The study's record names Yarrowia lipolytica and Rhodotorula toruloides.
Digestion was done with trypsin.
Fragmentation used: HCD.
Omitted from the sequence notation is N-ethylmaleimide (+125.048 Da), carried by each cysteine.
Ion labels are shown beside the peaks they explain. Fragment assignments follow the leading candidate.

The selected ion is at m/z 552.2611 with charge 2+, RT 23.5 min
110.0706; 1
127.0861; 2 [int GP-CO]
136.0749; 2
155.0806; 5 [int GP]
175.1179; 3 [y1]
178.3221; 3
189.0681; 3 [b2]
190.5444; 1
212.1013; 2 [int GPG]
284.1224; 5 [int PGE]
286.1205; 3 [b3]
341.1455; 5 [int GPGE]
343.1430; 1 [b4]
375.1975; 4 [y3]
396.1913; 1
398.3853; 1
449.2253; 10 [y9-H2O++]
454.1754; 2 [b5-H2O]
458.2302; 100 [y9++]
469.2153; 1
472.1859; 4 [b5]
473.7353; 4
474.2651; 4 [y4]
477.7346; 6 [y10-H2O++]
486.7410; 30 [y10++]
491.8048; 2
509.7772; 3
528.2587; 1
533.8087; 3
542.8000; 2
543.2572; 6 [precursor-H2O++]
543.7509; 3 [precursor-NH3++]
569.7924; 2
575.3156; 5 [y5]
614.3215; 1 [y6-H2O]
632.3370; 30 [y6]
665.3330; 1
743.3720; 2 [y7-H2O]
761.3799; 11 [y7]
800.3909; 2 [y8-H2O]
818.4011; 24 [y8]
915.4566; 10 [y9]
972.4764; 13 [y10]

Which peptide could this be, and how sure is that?
MGPGEGTVAER
Conf.: firm
Not ruled out: none close

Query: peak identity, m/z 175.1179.
m/z 175.1179 is due to y1, that is, the last residue (R), charge 1+.

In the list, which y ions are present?
y1, y3, y4, y5, y6, y7, y8, y9 and y10.

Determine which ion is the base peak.
The peak at m/z 458.2302 is the ion y9++, which here means the last 9 residues (PGEGTVAER), charge 2+.